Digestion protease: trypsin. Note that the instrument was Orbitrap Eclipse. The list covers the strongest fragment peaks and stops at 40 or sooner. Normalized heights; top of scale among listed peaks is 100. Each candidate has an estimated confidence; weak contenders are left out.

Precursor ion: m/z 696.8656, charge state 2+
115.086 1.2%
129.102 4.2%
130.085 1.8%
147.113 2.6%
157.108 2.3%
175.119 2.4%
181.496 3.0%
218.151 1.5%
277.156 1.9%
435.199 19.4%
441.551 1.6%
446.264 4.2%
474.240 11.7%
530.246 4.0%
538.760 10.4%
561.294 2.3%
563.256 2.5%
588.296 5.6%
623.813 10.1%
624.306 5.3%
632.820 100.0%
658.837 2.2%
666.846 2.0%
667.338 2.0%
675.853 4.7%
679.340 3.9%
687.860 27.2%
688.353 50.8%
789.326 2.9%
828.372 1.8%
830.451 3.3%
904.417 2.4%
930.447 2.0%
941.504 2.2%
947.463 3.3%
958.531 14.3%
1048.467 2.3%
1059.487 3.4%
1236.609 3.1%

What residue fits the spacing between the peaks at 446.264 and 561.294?
The gap amounts to 115.030; the matching residue is aspartate (D) at residue mass 115.027.

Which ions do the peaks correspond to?
147.11 = y1 +K; 218.15 = y2 +A; 446.26 = y4 +EV; 561.29 = y5 +D; 958.53 = y8 +QLR; 1236.61 = y10 +YD; 435.20 = b3 +RYD; 563.26 = b4 +Q; 947.46 = b7 +LRD; 474.24 = b7^2; 538.76 = b8^2 +E; 588.30 = b9^2 +V; 623.81 = b10^2 +A; 129.10 = y1-H2O; 130.09 = y1-NH3; 941.50 = y8-NH3; 930.45 = b7-NH3; 1059.49 = b8-NH3; 530.25 = b8-NH3^2; 687.86 = precursor-H2O^2; 688.35 = precursor-NH3^2

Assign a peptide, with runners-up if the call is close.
{"RYDQLRDEVAK": "confident"}

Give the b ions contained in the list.
b3, b4, b7, b8, b9 and b10.